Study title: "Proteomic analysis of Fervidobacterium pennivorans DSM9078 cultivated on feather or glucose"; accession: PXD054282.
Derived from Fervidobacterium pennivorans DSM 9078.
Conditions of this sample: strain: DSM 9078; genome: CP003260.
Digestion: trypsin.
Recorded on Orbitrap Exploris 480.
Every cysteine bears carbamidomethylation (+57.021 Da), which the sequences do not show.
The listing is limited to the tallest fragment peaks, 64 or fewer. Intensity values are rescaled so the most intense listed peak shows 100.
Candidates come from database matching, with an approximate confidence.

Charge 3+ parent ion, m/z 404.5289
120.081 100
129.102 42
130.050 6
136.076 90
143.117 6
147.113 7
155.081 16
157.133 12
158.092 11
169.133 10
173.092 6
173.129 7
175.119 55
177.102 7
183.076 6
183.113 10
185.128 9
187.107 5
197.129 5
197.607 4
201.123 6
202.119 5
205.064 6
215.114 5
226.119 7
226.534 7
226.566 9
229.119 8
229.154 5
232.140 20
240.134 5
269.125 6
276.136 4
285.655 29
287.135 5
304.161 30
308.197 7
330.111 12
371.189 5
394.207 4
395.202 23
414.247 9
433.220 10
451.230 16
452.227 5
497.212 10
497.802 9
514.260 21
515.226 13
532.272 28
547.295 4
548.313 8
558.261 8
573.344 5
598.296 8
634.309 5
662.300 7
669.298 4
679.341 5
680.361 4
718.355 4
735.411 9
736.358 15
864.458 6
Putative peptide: EAM(ox)KGFEVER - 99%
Precursor mass error: -0.3 ppm | Protein: Dipeptidase, putative (Ferpe_1227, H9UCS2) | Protein positions: 363-372 | Species: Fervidobacterium pennivorans | Precursor neutral mass: 1210.565 Da | Order not shown by the fragments: E1-M3
Assignments: 120.081 is F immonium, 158.092 is y1-NH3, 173.092 is a2, 175.119 is y1, 183.076 is b2-H2O, 202.119 is y3++, 287.135 is y2-NH3, 304.161 is y2, 330.111 is b3-H2O, 514.260 is y4-H2O, 515.226 is b5-H2O, 532.272 is y4, 662.300 is b6-H2O, 679.341 is y5, 718.355 is y6-H2O, 736.358 is y6, 864.458 is y7